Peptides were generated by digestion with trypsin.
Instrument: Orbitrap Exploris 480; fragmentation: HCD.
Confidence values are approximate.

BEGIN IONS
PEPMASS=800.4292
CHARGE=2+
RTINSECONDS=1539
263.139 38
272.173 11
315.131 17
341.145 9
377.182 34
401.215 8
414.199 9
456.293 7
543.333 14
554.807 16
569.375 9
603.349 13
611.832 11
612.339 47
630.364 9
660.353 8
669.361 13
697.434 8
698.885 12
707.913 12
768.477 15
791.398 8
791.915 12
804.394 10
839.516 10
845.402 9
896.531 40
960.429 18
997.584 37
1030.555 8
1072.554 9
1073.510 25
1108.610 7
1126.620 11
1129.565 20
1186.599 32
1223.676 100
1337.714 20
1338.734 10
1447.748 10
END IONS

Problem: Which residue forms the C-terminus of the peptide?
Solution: Proline, P.

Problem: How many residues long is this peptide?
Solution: Number of residues: 15.

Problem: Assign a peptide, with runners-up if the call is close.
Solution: YVNPETGAAQLALRP [very high, 99%]

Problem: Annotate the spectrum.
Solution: {"b2": 263.139, "y2": 272.173, "int NPE": 341.145, "b3": 377.182, "y4": 456.293, "y11-H2O++": 554.807, "y5": 569.375, "y12++": 612.339, "y13-H2O++": 660.353, "y13++": 669.361, "y6": 697.434, "y7": 768.477, "p-NH3++": 791.915, "y8": 839.516, "y9": 896.531, "y10": 997.584, "y11-H2O": 1108.610, "y11": 1126.620, "y12": 1223.676, "y13": 1337.714}